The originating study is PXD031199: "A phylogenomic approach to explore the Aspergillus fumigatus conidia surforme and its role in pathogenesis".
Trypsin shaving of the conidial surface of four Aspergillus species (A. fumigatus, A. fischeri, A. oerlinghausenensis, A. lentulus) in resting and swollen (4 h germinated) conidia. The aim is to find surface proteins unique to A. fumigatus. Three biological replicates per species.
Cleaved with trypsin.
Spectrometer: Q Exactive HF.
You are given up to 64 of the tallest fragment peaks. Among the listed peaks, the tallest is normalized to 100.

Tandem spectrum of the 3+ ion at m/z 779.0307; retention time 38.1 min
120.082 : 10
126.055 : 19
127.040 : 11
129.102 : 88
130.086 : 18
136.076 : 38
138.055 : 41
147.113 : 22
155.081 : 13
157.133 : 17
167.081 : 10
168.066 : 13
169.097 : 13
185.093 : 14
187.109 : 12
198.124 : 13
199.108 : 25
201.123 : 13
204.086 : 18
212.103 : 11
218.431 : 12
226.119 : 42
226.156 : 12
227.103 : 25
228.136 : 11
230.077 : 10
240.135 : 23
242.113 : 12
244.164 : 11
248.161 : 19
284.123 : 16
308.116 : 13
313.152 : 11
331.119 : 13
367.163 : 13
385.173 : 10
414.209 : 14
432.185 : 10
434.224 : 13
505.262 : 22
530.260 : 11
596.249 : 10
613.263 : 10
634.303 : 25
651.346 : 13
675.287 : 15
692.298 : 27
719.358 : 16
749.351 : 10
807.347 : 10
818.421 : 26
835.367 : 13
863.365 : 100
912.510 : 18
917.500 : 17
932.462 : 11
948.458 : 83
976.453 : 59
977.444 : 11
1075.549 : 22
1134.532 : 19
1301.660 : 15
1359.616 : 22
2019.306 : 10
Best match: RGAEYDNGIPQSDNAIEAGETK
Match confidence: 0.99
Runners-up: none found
Modifications: none
Chemical formula: C96H151N29O39
Calculated mass: 2334.0724 Da
Precursor error: -0.9 ppm
Cleavages seen: 12 of 21
Precursor neutral mass: 2334.070 Da
Specificity: one end was not made by the enzyme
Fragment matches: 863.365 is b8, 129.102 is y1-H2O, 948.458 is a9, 976.453 is b9, 136.076 is immonium Y, 692.298 is b6, 818.421 is y8, 634.303 is y6, 147.113 is y1, 505.262 is y5, 1134.532 is y11, 248.161 is y2, 130.086 is y1-NH3, 414.209 is b4, 835.367 is a8, 434.224 is y4, 932.462 is y9, 313.152 is int(PQS), 432.185 is b8^2